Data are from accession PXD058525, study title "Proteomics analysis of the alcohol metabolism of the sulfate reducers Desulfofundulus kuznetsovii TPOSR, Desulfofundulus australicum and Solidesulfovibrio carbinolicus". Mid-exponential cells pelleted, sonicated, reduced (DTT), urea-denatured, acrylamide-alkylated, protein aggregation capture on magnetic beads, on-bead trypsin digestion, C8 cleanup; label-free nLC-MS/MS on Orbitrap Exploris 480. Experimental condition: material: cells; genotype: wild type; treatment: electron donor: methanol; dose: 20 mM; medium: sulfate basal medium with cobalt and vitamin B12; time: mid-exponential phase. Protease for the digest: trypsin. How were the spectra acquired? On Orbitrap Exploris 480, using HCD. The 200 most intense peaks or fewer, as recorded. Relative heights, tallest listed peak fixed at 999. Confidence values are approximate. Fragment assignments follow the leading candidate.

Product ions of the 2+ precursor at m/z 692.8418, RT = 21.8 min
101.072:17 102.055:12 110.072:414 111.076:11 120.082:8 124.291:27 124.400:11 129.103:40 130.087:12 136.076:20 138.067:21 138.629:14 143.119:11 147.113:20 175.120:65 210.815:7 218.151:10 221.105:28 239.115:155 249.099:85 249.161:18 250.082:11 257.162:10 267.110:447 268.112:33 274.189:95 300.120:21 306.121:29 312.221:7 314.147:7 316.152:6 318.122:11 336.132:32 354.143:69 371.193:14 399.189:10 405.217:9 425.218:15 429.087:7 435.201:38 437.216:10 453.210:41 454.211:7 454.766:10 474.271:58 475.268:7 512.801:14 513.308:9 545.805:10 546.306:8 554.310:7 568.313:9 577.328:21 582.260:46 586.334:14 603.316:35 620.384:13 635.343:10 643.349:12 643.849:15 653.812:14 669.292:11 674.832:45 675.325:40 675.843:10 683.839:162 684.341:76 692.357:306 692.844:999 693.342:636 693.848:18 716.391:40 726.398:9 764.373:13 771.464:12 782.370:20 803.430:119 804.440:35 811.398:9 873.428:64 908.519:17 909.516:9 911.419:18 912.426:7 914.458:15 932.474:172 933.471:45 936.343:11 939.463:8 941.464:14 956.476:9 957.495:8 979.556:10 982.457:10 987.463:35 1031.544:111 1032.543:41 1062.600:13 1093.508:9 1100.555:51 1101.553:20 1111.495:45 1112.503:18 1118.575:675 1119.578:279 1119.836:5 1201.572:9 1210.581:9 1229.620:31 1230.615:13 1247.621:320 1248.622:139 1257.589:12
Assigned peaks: 175.120 y1 +R; 274.189 y2 +V; 474.271 y4 +AE; 603.316 y5 +E; 716.391 y6 +L; 803.430 y7 +S; 932.474 y8 +E; 1031.544 y9 +V; 1118.575 y10 +S; 1247.621 y11 +E; 267.110 b2 +HE; 354.143 b3 +S; 453.210 b4 +V; 582.260 b5 +E; 669.292 b6 +S; 782.370 b7 +L; 911.419 b8 +E; 982.457 b9 +A; 1111.495 b10 +E; 1210.581 b11 +V; 257.162 y2-NH3; 914.458 y8-H2O; 1100.555 y10-H2O; 1229.620 y11-H2O; 249.099 b2-H2O; 336.132 b3-H2O; 435.201 b4-H2O; 239.115 a2; 425.218 a4; 683.839 precursor-H2O²⁺; 692.844 precursor²⁺; 316.152 int(ESV); 102.055 E immonium; 110.072 H immonium; 111.076 H immonium isotope; 268.112 b2 isotope; 454.211 b4 isotope; 684.341 precursor-H2O²⁺ isotope; 693.342 precursor²⁺ isotope; 693.848 precursor²⁺ 2nd isotope; 804.440 y7 isotope; 912.426 b8 isotope; 933.471 y8 isotope; 1032.543 y9 isotope; 1101.553 y10-H2O isotope; 1112.503 b10 isotope; 1119.578 y10 isotope; 1230.615 y11-H2O isotope; 1248.622 y11 isotope
Rank 1: HESVESLEAEVR (0.99)
Modified residues: none | Calculated mass: 1383.6630 Da | Explained intensity: 82% | Backbone bonds with an ion: 11 of 11 | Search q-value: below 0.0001 | From protein: Methyl-accepting chemotaxis protein (C3Y92_00965, A0A4P6HHR0) | Protein positions: 142-153 | Observed mass: 1383.669 Da
Looks chimeric with: SPDVNPNNERFP (2+), giving 300.120 b3; 399.189 b4; 873.428 y7; 1201.572 y10